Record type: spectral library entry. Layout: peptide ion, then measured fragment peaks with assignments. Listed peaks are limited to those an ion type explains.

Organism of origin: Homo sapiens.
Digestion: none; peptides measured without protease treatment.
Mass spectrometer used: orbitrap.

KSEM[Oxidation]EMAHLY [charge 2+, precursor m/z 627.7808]
110.072; 100 "H immonium"
136.076; 13 "Y immonium"
182.082; 14 "y1"
209.104; 4 "internal AH"
251.150; 10 "internal HL"
295.166; 18 "y2"
432.226; 15 "y3"
480.700; 77 "b8++"
503.264; 5 "y4"
537.246; 12 "b9++"
595.783; 14 "precursor-CH4SO++"
618.775; 4 "precursor-H2O++"
752.303; 5 "b6"
759.339; 13 "b7-CH4SO"
805.322; 5 "b7-H2O"
806.309; 5 "b7-NH3"
823.333; 58 "b7"
896.394; 16 "b8-CH4SO"
932.399; 5 "a8"
960.399; 22 "b8"
Match probability: 90%
Alternative assignments: KSEMEM[Oxidation]AHLY - 10%

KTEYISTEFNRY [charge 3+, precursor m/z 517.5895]
120.081; 38 "F immonium"
136.076; 100 "Y immonium"
182.082; 48 "y1"
203.103; 11 "internal TE-CO"
231.096; 16 "internal TE"
394.161; 14 "internal TEY"
452.227; 30 "y3"
504.244; 10 "b4-H2O"
522.256; 34 "b4"
599.294; 94 "y4"
635.340; 16 "b5"
710.328; 11 "y5-H2O"
728.327; 30 "y5"
829.387; 19 "y6"
916.420; 13 "y7"
934.452; 8 "b8-H2O"
Match probability: 99%

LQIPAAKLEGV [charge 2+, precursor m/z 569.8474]
84.082; 5 "K-NH3 immonium"
86.097; 48 "L/I immonium"
118.087; 5 "y1"
141.102; 3 "internal PA-CO"
169.097; 4 "internal PA"
200.140; 6 "internal AK"
214.155; 5 "a2"
225.124; 18 "b2-NH3"
240.135; 11 "internal PAA"
242.150; 100 "b2"
243.134; 3 "internal LE"
353.222; 3 "b7-NH3++"
355.236; 7 "b3"
368.231; 18 "internal PAAK"
392.732; 15 "y8++"
481.315; 19 "internal PAAKL"
545.329; 5 "y5"
610.357; 20 "internal PAAKLE"
616.367; 6 "y6"
687.405; 3 "y7"
766.440; 4 "y8-H2O"
784.458; 50 "y8"
897.537; 9 "y9"
Match probability: 99%